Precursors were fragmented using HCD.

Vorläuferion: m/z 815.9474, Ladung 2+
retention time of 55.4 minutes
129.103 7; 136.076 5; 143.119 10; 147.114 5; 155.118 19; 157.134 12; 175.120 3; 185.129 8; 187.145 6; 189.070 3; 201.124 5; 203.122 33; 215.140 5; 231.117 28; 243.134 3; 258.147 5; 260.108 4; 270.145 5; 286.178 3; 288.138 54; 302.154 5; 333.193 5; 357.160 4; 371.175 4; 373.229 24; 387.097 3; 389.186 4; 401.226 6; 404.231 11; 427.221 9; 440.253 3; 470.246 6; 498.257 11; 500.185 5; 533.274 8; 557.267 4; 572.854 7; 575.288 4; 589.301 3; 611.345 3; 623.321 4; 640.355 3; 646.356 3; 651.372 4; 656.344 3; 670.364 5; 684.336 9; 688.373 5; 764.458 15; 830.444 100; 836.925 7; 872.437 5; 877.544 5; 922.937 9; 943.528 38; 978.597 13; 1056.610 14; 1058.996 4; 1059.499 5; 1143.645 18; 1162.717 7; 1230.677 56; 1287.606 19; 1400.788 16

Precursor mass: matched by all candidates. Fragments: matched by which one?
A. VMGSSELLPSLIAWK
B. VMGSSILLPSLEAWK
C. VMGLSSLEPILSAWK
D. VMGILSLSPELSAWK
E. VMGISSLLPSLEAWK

E, VMGISSLLPSLEAWK.

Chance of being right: 0.99
Peak annotations: 147.114 y1, 333.193 y2, 404.231 y3, 533.274 y4, 646.356 y5, 830.444 y7, 943.528 y8, 1056.610 y9, 1143.645 y10, 1230.677 y11, 1400.788 y13, 231.117 b2, 288.138 b3, 401.226 b4, 575.288 b6, 688.373 b7, 129.103 y1-H2O, 470.246 b5-H2O, 670.364 b7-H2O, 203.122 a2, 373.229 a4, 189.070 internal MG, 201.124 internal IS, 215.140 internal LE-CO, 243.134 internal LE, 258.147 internal GIS, 302.154 internal MGI, 389.186 internal MGIS, 427.221 internal PSLE, 498.257 internal PSLEA, 684.336 internal PSLEAW